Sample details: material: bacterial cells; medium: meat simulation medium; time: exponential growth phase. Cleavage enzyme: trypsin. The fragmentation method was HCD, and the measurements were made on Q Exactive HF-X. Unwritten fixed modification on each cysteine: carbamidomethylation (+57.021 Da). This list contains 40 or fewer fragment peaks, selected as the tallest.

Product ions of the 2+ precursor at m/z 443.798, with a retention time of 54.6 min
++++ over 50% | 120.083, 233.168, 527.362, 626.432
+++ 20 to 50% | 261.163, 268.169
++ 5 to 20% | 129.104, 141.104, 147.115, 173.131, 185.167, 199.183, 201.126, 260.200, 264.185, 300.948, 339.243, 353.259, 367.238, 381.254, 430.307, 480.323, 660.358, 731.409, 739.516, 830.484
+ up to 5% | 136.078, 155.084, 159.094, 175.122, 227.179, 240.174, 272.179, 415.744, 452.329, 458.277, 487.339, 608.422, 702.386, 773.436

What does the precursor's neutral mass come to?
885.581 Da, where the mass equals 2 times (m/z − 1.00728).

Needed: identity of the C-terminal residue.
Residue: lysine (K).

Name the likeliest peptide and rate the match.
FIVPGIIK, high, 99%

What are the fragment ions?
y1 (147.115), y2 (260.200), y4 (430.307), y5 (527.362), y5 2+ (264.185), y6 (626.432), y7 (739.516), b2 (261.163), y1-H2O (129.104), a2 (233.168), internal PG (155.084), internal II-CO (199.183), internal II (227.179), internal PGI (268.169), internal IVPG (367.238), internal PGII (381.254), immonium F (120.083)

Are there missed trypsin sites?
No, none.

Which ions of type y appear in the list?
y1, y2, y4, y5, y6 and y7.